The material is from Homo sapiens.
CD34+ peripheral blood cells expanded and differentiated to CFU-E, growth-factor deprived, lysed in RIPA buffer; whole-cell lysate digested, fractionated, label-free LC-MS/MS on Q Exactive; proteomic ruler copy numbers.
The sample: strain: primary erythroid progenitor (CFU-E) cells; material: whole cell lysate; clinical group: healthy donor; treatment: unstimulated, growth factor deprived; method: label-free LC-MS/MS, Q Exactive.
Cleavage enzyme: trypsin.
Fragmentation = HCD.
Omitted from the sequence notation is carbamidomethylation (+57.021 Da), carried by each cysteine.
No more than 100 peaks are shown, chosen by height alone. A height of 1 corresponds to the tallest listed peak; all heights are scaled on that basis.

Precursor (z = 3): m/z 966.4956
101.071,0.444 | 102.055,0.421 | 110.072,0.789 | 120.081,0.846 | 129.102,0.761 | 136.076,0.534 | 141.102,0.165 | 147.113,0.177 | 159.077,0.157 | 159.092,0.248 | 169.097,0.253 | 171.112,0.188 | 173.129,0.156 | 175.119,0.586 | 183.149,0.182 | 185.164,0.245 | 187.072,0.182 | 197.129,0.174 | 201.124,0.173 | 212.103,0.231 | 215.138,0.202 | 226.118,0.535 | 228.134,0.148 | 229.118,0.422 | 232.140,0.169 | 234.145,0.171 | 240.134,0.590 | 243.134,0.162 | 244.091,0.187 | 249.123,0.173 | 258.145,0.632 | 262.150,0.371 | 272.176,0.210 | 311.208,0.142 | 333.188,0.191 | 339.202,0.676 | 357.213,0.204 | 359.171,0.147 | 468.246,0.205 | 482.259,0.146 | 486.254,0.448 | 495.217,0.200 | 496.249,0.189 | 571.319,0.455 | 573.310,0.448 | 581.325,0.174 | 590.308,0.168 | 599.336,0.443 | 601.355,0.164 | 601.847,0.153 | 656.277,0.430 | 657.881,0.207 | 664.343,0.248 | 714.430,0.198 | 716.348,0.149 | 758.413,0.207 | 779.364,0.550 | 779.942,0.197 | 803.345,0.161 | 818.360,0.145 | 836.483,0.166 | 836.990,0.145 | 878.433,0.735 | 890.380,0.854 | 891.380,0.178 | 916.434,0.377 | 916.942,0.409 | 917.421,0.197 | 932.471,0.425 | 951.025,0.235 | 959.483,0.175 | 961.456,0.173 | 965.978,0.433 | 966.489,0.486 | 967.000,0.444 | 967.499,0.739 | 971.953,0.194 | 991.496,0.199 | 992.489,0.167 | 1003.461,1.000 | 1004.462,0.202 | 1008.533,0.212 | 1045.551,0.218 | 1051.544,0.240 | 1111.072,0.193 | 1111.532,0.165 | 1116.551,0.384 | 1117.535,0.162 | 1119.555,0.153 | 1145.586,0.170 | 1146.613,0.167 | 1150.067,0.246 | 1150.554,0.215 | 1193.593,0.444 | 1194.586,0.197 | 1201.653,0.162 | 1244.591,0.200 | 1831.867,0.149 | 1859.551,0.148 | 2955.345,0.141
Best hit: SAVVELPAAVQPQSFQQILSFCYTGR with an M+1 precursor
How sure: 85%
PTMs: only the fixed ones
Calculated mass: 2895.4589 Da
Explained intensity: 38%
Protein's organism: Homo sapiens
Observed mass: 2896.465 Da (M+1 peak)
Order taken from the database: S1-A2, P7-Q11, P12-Q16
Fragment assignments:
m/z 101.071: immonium Q
m/z 102.055: immonium E
m/z 120.081: immonium F
m/z 136.076: immonium Y
m/z 159.077: b_2
m/z 175.119: y_1
m/z 232.140: y_2
m/z 240.134: b_3-H2O
m/z 258.145: b_3
m/z 333.188: y_3
m/z 339.202: b_4-H2O
m/z 357.213: b_4
m/z 468.246: b_5-H2O
m/z 486.254: b_5
m/z 496.249: y_4
m/z 581.325: b_6-H2O
m/z 599.336: b_6
m/z 656.277: y_5
m/z 803.345: y_6
m/z 890.380: y_7
m/z 891.380: y_7 isotope
m/z 916.434: y_15++
m/z 916.942: y_15++ isotope
m/z 971.953: y_16-NH3++
m/z 1003.461: y_8
m/z 1004.462: y_8 isotope
m/z 1116.551: y_9
m/z 1244.591: y_10
m/z 1831.867: y_15